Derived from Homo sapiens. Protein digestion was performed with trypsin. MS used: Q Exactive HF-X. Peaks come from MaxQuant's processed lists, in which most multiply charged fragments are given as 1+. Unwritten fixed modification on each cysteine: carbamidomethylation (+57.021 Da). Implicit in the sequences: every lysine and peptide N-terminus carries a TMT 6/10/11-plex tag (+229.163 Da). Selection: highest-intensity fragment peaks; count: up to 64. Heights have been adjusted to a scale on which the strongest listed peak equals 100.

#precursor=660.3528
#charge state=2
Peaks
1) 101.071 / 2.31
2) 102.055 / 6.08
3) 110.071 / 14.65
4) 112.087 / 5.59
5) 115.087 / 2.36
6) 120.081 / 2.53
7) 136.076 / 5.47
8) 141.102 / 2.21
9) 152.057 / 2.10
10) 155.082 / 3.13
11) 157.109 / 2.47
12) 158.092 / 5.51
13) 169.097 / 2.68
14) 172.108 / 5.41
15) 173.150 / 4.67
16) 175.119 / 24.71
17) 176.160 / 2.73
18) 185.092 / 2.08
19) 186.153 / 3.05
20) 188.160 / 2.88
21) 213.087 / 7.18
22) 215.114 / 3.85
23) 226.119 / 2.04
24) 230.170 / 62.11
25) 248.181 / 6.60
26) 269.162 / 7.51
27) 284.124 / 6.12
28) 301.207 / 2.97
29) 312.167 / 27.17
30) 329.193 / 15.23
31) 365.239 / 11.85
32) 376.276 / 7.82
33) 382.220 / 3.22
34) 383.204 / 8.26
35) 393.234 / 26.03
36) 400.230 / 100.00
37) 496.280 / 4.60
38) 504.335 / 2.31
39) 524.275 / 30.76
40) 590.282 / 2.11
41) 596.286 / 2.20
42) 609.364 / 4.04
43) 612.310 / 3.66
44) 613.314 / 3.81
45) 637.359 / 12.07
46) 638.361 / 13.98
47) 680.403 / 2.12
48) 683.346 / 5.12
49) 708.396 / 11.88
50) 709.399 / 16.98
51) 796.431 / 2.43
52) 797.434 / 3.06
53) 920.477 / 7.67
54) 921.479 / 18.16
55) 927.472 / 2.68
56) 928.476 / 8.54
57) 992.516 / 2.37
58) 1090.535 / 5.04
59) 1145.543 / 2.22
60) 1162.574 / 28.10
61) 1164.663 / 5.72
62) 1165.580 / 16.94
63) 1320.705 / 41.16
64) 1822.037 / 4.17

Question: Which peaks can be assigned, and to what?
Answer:
y1 175.12
y3 329.19
y4 400.23
y6 612.31
y7 683.35
y8 796.43
y9 927.47
b1 393.23
b2 524.28
b3 637.36
b4 708.40
b6 920.48
y1-H2O 157.11
y1-NH3 158.09
y2-NH3 215.11
y3-NH3 312.17
y4-H2O 382.22
y4-NH3 383.20
a1 365.24
a2 496.28
a3 609.36
a4 680.40
int AP-CO 141.10
int PG 155.08
int AP 169.10
int PD-CO 185.09
int PD 213.09
int APG 226.12
int APD 284.12
imm. R-NH3 112.09
imm. Y 136.08
cleaved tag 230.17

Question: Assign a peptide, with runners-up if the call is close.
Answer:
- YMLAPDAPGR	99%

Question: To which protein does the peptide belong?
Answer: Collagen alpha-1(VII) chain (COL7A1, Q02388), residues 1144 to 1153.

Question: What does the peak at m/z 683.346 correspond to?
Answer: At m/z 683.346 the ion is y7, which denotes the last 7 residues (APDAPGR), charge 1+.